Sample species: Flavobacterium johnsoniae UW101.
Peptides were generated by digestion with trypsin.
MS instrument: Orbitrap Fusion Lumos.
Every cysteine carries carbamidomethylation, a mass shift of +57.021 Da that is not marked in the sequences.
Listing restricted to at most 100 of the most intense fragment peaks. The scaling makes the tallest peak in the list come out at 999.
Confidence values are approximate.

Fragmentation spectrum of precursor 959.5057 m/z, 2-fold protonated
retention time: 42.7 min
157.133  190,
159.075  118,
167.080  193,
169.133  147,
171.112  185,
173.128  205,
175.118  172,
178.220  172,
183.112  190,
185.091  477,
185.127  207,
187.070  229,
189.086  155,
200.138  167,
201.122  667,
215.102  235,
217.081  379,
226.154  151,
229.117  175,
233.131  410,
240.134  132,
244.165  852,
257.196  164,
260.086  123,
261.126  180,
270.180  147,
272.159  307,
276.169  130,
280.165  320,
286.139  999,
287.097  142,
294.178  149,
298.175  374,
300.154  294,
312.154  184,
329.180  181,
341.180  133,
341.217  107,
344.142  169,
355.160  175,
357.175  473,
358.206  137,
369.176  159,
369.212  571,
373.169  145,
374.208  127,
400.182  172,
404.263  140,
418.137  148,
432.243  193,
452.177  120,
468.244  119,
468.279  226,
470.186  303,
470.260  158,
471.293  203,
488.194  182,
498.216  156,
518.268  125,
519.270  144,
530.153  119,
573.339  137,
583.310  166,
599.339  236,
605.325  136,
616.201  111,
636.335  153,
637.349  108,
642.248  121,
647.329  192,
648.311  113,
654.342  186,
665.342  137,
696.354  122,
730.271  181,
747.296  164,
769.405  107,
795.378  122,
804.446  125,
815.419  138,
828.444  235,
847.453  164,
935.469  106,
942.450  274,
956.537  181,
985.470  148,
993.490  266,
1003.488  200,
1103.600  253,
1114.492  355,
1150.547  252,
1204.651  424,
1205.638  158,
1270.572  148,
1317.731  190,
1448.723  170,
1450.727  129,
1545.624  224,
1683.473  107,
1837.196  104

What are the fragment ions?
244.165 → y2 +PK
358.206 → y3 +N
471.293 → y4 +L
828.444 → y7 +DIE
956.537 → y8 +K
1103.600 → y9 +F
1204.651 → y10 +T
1317.731 → y11 +L
229.117 → b2 +DL
344.142 → b3 +D
488.194 → b5 +GS
815.419 → b8 +ILT
226.154 → y2-H2O
341.180 → y3-NH3
583.310 → y5-NH3
470.260 → y8-NH3++
470.186 → b5-H2O
696.354 → b7-H2O
201.122 → a2
260.086 → internal DGS
286.139 → internal LDG
357.175 → internal ELN
373.169 → internal LDGS

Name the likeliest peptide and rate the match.
DLDGSILTFKDIELNPK
Match confidence: 99%

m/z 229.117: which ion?
Ion: b2. m/z: 229.117. Corresponds to the first 2 residues (DL), charge 1+.

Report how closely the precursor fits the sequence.
From the calculated m/z, 959.5120, an error of -6.6 ppm follows.

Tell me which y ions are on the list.
y2, y3, y4, y7, y8, y9, y10 and y11.

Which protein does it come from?
Nucleotidyl transferase (Fjoh_0347, A5FN42), residues 132 to 148.